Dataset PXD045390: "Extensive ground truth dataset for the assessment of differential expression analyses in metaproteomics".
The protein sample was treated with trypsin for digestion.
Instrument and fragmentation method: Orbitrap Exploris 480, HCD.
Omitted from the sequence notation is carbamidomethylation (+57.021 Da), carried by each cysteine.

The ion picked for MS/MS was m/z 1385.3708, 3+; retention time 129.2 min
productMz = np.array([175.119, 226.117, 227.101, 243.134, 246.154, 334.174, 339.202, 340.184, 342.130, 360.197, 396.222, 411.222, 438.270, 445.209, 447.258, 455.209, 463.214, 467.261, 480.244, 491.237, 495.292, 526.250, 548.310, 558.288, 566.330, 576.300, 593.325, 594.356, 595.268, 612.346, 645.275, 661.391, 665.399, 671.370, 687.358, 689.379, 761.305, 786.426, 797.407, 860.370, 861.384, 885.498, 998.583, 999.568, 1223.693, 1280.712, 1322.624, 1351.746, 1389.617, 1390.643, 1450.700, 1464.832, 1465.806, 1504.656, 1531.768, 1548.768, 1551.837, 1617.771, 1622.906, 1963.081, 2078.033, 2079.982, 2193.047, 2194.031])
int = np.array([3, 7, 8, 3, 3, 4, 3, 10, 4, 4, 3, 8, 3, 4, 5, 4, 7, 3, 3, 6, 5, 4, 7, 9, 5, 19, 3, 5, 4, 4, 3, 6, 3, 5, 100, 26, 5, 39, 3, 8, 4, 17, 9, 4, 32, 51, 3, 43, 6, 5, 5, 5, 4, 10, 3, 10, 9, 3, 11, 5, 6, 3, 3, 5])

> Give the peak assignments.
175.12,y_1 +R
246.15,y_2 +A
360.20,y_3 +N
491.24,y_4 +M
687.36,y_6 +PV
885.50,y_8 +VV
998.58,y_9 +L
1223.69,y_11 +PQ
612.35,y_11^2
1280.71,y_12 +G
1351.75,y_13 +A
1464.83,y_14 +I
1551.84,y_15 +S
1622.91,y_16 +A
243.13,b_2 +EI
463.21,b_4 +GY
576.30,b_5 +L
689.38,b_6 +L
786.43,b_7 +P
1548.77,b_14
2078.03,b_19
2193.05,b_20 +D
445.21,b_4-H2O
558.29,b_5-H2O
671.37,b_6-H2O
1617.77,b_15-H2O
548.31,a_5
661.39,a_6
226.12,int PQ
227.10,int PE
334.17,int IGY
339.20,int PQL
340.18,int LPE
342.13,int DPE
396.22,int GPQL
411.22,int PEIA
438.27,int PQLV
447.26,int IGYL
455.21,int DPEI

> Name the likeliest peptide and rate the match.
{"EIGYLLPEGSDFQVSTQNVDPEIASIAGPQLVVPVMNAR": 0.99}

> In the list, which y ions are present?
y1, y2, y3, y4, y6, y8, y9, y11, y12, y13, y14, y15 and y16.